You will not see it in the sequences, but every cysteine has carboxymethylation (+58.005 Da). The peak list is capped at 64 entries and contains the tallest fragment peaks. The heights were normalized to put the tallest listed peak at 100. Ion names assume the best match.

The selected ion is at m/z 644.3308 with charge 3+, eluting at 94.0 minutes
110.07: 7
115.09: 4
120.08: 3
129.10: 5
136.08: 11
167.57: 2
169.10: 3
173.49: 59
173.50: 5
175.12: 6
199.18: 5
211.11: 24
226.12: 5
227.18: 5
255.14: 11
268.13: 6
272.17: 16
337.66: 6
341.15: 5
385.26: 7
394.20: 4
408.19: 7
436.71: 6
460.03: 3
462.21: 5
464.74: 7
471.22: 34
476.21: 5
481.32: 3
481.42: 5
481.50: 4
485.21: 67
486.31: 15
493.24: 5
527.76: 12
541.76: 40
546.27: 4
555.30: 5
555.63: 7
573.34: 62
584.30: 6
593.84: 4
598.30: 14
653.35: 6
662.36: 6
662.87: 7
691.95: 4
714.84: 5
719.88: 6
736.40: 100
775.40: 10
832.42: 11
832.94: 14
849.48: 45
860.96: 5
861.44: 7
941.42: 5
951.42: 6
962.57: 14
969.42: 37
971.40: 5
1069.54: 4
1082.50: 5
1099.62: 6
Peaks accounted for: 175.12 y1, 272.17 y2, 385.26 y3, 486.31 y4, 573.34 y5, 736.40 y6, 849.48 y7, 962.57 y8, 1099.62 y9, 593.84 y10++, 662.36 y11++, 719.88 y12++, 832.42 y14++, 555.30 y14+++, 211.11 b2, 268.13 b3, 493.24 b5, 969.42 b9, 485.21 b9++, 1082.50 b10, 541.76 b10++, 598.30 b11++, 255.14 y2-NH3, 653.35 y11-H2O++, 775.40 y13-NH3++, 476.21 b5-NH3, 951.42 b9-H2O, 714.84 b13-NH3++, 941.42 a9, 199.18 internal LL-CO, 226.12 internal PQ, 227.18 internal LL, 341.15 internal PQD, 110.07 immonium H, 136.08 immonium Y, 555.63 y14+++ 13C
Ranking:
1. LN[-17.0265]GPQDHSHLLYSTIPR [70%]
Observed mass: 1929.971 Da

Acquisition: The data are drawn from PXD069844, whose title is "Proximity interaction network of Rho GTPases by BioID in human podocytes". The sample was taken from Homo sapiens. Conditions of this sample: material: immortalized podocytes, streptavidin pulldown; treatment: BioID bait Rac1; genotype: nucleotide-free mutant. Digestion was done with trypsin. MS/MS acquired on Orbitrap Fusion.